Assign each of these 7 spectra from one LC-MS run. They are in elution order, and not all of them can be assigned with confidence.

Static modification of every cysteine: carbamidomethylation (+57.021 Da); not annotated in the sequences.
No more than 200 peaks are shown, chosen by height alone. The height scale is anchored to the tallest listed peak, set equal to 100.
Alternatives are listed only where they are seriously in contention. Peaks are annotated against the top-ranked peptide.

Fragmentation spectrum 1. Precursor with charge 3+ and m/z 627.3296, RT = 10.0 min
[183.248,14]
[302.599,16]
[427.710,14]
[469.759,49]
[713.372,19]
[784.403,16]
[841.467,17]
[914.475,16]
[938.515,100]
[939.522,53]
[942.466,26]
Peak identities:
841.467 → y8
938.515 → y9
469.759 → y9^2+
713.372 → b7
784.403 → b8
942.466 → b10
427.710 → b9-17^2+
914.475 → a10
939.522 → y9 isotope
Best match: ETRPAASASAPQGRPAQGK, probability 60% or another sequence or form, probability 40%

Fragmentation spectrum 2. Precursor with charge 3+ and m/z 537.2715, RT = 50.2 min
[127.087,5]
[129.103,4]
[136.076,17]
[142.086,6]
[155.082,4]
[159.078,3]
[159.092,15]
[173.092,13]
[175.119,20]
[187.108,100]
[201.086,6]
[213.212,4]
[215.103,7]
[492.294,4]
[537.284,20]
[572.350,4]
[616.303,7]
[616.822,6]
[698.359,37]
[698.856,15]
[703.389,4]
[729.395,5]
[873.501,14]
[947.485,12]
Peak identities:
175.119 → y1
492.294 → y4
947.485 → y8
616.822 → y10^2+
698.359 → y11^2+
215.103 → b2
187.108 → a2
136.076 → imm Y
698.856 → y11^2+ isotope
Best match: DVYERPQTEFVAR, probability 90%
Precursor mass error: +1.9 ppm
Bonds covered: 5 of 12
Order not shown by the fragments: D1-V2, E4-R5, P6-E9, F10-A12

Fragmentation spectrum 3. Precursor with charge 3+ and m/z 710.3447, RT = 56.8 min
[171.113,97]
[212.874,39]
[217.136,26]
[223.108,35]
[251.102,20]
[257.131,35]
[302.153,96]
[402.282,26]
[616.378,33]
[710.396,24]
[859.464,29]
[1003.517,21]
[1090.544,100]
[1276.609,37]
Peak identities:
402.282 → y3
616.378 → y5
859.464 → y8
1003.517 → y10
1090.544 → y11
1276.609 → y13
171.113 → b2
302.153 → b3
223.108 → SY-28 internal
251.102 → SY internal
Best match: VAMLSYSTGESGSGADVDKVR, probability 90%
Precursor mass error: +0.8 ppm
Bonds covered: 8 of 20
Order not shown by the fragments: V1-A2, L4-T8, G9-E10, G12-S13, G14-D16, V17-D18, K19-R21

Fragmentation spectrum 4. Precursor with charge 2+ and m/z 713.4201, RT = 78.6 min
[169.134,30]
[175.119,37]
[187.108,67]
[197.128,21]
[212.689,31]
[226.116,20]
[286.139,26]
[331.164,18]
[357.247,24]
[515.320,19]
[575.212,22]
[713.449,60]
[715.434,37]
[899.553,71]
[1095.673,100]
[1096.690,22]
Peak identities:
357.247 → y3
515.320 → y5
715.434 → y7
899.553 → y9
1095.673 → y11
187.108 → b2
331.164 → b4
226.116 → b3-18
169.134 → PV-28 internal
197.128 → PV internal
Best match: VSGSPVALSLGTPIK, probability 90%
Precursor mass error: +1.2 ppm
Bonds covered: 6 of 14
Order not shown by the fragments: V1-S2, G3-S4, P5-V6, A7-L8, S9-L10, G11-T12, P13-K15

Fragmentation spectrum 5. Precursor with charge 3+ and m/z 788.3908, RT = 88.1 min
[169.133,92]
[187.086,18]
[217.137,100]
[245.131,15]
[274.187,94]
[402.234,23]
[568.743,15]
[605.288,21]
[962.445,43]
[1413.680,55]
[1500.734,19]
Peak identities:
274.187 → y2
605.288 → y5
962.445 → y8
1413.680 → y13
1500.734 → y14
245.131 → b2
217.137 → a2
Best match: IMGDPVLHSPASPVDEITDDVR, probability 90%
Precursor mass error: +1.3 ppm
Bonds covered: 6 of 21
Order not shown by the fragments: I1-M2, G3-H8, P10-V14, D15-I17, T18-D20, V21-R22

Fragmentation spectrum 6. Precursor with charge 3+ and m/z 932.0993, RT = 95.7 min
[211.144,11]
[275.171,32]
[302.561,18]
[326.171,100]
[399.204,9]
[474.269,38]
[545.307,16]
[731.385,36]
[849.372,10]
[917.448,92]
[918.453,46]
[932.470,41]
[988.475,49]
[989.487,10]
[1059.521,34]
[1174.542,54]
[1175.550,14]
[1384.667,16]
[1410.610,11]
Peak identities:
275.171 → y3
474.269 → y5
545.307 → y6
731.385 → y7
917.448 → y9
1059.521 → y11
1174.542 → y12
1384.667 → y14
988.475 → b10
1410.610 → b14
326.171 → b3-17
211.144 → PL internal
918.453 → y9 isotope
989.487 → b10 isotope
1175.550 → y12 isotope
Best match: LTQGEAGTETSYGDPLDAAGEWAAQGAK, probability 90%
Precursor mass error: +1.1 ppm
Bonds covered: 9 of 27
Order not shown by the fragments: L1-T10, S11-D14, P15-L16, G20-E21, A24-Q25, G26-K28

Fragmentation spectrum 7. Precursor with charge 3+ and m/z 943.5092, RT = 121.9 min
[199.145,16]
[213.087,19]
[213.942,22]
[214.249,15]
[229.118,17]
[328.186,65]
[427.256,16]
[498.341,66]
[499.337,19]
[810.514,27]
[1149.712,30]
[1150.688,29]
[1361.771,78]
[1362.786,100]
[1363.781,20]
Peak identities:
498.341 → y4
810.514 → y7
1149.712 → y10
1361.771 → y12
199.145 → b2
328.186 → b3
427.256 → b4
213.087 → PD internal
229.118 → VE internal
1362.786 → y12 isotope
1363.781 → y12 2nd isotope
Best match: VVEVVESGPDVEEVPDPLEAQIPLIR, probability 90%
Precursor mass error: +7.2 ppm
Bonds covered: 7 of 25
Order not shown by the fragments: V5-V14, P15-D16, P17-E19, A20-I22, P23-R26

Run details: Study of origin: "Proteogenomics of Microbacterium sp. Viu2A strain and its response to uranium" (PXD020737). Material from Microbacterium sp. was analysed. Recorded for this sample: strain: Viu2A. Proteins were proteolysed with trypsin. MS used: Q Exactive HF.